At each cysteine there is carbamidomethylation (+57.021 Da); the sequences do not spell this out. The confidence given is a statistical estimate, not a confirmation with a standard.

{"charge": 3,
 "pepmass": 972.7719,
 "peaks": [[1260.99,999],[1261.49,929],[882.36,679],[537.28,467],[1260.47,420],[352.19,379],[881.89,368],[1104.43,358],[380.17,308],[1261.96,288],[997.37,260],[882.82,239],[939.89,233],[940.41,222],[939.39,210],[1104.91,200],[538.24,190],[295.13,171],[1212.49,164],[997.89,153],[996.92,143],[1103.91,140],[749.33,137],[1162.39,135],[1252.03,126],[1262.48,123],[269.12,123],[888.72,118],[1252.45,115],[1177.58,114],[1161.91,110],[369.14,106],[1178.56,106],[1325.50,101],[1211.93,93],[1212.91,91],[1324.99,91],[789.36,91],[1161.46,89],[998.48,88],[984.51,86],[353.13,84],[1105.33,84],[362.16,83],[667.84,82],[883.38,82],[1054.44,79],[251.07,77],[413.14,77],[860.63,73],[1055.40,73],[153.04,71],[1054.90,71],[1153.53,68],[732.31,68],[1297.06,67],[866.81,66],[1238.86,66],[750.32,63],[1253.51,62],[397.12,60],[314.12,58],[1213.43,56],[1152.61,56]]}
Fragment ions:
y4 537.28
y6 749.33
y10 1177.58
y13++ 789.36
y15++ 882.36
y16++ 939.89
y17++ 997.37
y18++ 1054.44
y19++ 1104.43
y20++ 1161.91
y21++ 1212.49
y22++ 1260.99
y24++ 1324.99
b3 269.12
b5 397.12
y20-H2O++ 1152.61
b3-H2O 251.07
b5-NH3 380.17
a5 369.14
y4 isotope 538.24
y6 isotope 750.32
y10 isotope 1178.56
Candidates:
  GPNGAPTDVDDDGENERPFALPDYQAR	0.99
Modified residues: none
Elemental formula: C123H182N36O47
Theoretical neutral mass: 2915.2958 Da
Intensity explained: 44%
Cleavages seen: 13 of 26
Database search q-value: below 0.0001
Protein: Hemolysin-type calcium-binding region (Tery_3467, Q10YW6)
Species: Trichodesmium erythraeum
Precursor neutral mass: 2915.294 Da
Residues the ladder does not order: G1-N3, G4-A5, G13-E14, N15-R17, P18-L21, P22-D23, Y24-R27

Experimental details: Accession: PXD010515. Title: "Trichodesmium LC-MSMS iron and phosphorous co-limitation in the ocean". Derived from Trichodesmium erythraeum IMS101. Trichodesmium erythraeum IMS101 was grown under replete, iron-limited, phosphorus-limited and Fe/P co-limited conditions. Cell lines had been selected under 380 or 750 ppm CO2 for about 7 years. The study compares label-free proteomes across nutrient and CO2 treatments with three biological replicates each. The sample: strain: IMS101. Protein digestion was performed with trypsin. Acquired on Orbitrap Fusion. The fragment scans are low resolution (about ±0.5 m/z).